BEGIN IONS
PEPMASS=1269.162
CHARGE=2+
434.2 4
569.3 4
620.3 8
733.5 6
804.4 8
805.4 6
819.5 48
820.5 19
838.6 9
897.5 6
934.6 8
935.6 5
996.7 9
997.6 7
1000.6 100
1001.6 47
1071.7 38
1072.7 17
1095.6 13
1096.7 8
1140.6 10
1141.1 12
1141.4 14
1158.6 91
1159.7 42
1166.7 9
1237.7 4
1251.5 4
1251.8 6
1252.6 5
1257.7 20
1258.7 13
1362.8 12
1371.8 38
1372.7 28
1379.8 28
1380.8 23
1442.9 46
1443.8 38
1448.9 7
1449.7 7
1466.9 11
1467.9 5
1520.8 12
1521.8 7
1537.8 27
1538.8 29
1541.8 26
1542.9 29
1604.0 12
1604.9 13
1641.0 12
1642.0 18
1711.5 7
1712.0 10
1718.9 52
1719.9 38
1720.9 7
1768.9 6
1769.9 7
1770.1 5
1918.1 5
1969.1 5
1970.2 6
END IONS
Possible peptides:
* AADPDVSLQVVANVSAPVALWAMGR (almost certain)
Modified residues: none; Calculated monoisotopic mass: 2536.3108 Da; Explained intensity: 74%; Cleavages seen: 15 of 24; Measured neutral mass: 2536.309 Da; Residues the ladder does not order: A1-D3, P4-V6, S7-L8, P17-V18, A22-R25
Peak assignments: y9 at 1000.6, y11 at 1158.6, y9 isotope at 1001.6, y14 at 1442.9, y11 isotope at 1159.7, y14 isotope at 1443.8, y10 at 1071.7, y13 at 1371.8, b16 isotope at 1538.8, y15 isotope at 1542.9, b14 at 1379.8, y13 isotope at 1372.7, b16 at 1537.8, y15 at 1541.8, b14 isotope at 1380.8, y12 at 1257.7, y10 isotope at 1072.7, y12 isotope at 1258.7, b11 at 1095.6, y16 at 1641.0, b14-17 at 1362.8, b16-17 at 1520.8, y22^2+ at 1141.1, b15 at 1466.9, b12 at 1166.7, b10 at 996.7, y5 at 620.3, b11 isotope at 1096.7, y7 at 804.4, b16-17 isotope at 1521.8, b10 isotope at 997.6, b15-18 at 1448.9, y17 isotope at 1769.9, y17 at 1768.9, b9 at 897.5, y6 at 733.5, y19 isotope at 1970.2, y19 at 1969.1, b20 at 1918.1, b15 isotope at 1467.9, b6 at 569.3, y4 at 434.2

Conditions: The sample: organism: Sulfobacillus thermosulfidooxidans; strain: DSM 9293; genome: GCF_900176145.1; material: planktonic cells. Protease: trypsin. Measured on LTQ Orbitrap Elite. The fragment scans are low resolution (about ±0.5 m/z).